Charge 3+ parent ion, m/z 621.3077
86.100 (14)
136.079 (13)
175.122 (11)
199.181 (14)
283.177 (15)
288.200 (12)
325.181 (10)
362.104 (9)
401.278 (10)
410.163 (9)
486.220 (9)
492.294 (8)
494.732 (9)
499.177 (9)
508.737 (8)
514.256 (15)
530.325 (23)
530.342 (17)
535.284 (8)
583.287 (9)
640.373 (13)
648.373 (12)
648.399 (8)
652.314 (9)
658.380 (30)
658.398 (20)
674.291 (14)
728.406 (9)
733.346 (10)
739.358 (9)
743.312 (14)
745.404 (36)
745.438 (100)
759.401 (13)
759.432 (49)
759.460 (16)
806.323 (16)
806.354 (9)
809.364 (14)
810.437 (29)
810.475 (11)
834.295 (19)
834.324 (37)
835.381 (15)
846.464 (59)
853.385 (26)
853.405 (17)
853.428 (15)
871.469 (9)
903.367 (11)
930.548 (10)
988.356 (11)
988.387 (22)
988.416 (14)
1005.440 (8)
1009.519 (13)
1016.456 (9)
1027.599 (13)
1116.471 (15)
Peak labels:
175.122	y1 +R
288.200	y2 +L
530.325	y4 +EL
658.380	y5 +Q
759.432	y6 +T
846.464	y7 +S
1009.519	y8 +Y
492.294	b4
652.314	b5 +C[+57.0215]
739.358	b6 +S
853.405	b7 +N
1016.456	b8 +Y
508.737	b8++
640.373	y5-H2O
809.364	y13-H2O++
835.381	b7-H2O
199.181	a2
Proposed peptide: IIQHC[+57.0215]SNYSTQELLR (0.99)
Chemical formula: C79H128N24O26S
Theoretical neutral mass: 1860.9152 Da
Precursor mass error: -7.5 ppm
Explained intensity: 32%
Cleavages seen: 10 of 14
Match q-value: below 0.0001
Source protein: Dynamin-1-like protein (DNM1L, O00429)
Position in protein: 442-456
Order not fixed by the main ion series: I1-H4, E12-L13

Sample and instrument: Organism(s): Homo sapiens. The sample: material: induced pluripotent stem cells; strain: 32R1-P32. The digest was prepared with trypsin. The experiment used TripleTOF 5600 as its mass spectrometer.